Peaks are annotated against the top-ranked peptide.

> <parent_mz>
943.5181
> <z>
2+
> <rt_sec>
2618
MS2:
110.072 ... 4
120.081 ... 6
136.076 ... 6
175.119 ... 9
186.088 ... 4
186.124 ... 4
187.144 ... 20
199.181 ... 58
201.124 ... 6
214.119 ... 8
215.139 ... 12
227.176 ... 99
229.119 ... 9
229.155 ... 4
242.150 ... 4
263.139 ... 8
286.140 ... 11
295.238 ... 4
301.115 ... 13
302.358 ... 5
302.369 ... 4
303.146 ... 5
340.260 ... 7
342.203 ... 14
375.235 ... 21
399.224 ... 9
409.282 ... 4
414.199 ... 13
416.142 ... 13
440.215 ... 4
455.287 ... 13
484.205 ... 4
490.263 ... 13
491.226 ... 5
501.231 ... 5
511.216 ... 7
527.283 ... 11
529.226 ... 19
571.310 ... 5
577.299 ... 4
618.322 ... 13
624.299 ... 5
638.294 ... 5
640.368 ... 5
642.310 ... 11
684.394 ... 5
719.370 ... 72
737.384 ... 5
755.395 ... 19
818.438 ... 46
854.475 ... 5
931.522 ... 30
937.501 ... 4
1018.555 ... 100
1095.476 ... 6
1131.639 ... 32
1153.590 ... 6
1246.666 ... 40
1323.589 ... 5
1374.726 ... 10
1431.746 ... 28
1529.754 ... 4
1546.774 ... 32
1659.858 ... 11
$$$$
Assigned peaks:
y1 175.119
y3 375.235
y4 490.263
y5 618.322
y6 719.370
y7 818.438
y8 931.522
y9 1018.555
y10 1131.639
y11 1246.666
y12 1374.726
y13 1431.746
y14 1546.774
y15 1659.858
b2 227.176
b3 340.260
b4 455.287
b6 640.368
b7 755.395
y14-NH3 1529.754
b7-H2O 737.384
b9-H2O 937.501
a2 199.181
int(GQ) 186.088
int(IS) 201.124
int(ID) 229.119
int(IDG) 286.140
int(DGQ) 301.115
int(LID) 342.203
int(LIDG) 399.224
int(IDGQ) 414.199
int(DGQD) 416.142
Candidate: ILIDGQDISLVTQDSLR (near certain, 99%)
Molecular formula: C81H140N22O29
Error: +3.2 ppm
Intensity explained: 78%
Bonds covered: 14 of 16
Precursor neutral mass: 1885.022 Da
Residues the ladder does not order: S15-L16

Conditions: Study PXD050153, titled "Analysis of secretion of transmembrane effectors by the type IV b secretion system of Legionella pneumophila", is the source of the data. The material is from Legionella pneumophila. Proteolysis was carried out with trypsin. Which instrument and fragmentation? Q Exactive and HCD.